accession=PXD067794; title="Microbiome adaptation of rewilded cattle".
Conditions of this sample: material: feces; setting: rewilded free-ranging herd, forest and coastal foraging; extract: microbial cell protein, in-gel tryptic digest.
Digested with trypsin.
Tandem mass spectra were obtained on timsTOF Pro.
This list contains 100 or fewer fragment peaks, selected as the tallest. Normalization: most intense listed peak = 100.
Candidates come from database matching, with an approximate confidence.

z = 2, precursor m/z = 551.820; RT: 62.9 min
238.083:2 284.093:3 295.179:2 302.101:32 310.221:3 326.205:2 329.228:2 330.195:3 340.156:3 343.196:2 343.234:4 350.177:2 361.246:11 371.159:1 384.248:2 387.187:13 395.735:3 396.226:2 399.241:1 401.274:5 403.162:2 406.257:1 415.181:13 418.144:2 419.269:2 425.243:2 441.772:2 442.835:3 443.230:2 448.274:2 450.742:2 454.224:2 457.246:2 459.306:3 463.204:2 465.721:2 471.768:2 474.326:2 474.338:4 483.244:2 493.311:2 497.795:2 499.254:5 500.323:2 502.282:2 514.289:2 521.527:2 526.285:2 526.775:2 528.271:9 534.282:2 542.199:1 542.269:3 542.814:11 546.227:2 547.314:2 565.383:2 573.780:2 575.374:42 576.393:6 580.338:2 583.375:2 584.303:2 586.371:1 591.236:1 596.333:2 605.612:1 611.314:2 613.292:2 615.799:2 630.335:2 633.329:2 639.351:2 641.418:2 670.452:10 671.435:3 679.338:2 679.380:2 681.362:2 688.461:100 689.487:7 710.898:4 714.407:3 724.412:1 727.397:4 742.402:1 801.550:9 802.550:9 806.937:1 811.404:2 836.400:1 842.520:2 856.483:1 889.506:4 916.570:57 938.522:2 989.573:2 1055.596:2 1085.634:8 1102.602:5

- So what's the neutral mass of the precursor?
  1101.625 Da, calculated as (m/z − 1.00728) × 2.

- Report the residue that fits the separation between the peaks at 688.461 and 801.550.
  It works out to 113.089, which fits leucine or isoleucine (L/I) (residue mass 113.084).

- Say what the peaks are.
  361.246 is y3; 474.326 is y4; 575.374 is y5; 688.461 is y6; 801.550 is y7; 401.274 is y7++; 916.570 is y8; 302.101 is b3; 415.181 is b4; 528.271 is b5; 742.402 is b7; 343.234 is y3-H2O; 670.452 is y6-H2O; 671.435 is y6-NH3; 284.093 is b3-H2O; 611.314 is b6-H2O; 938.522 is b9-H2O; 387.187 is a4; 714.407 is a7; 542.814 is p-H2O++

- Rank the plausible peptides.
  {"GEDILTILTK": "near certain"}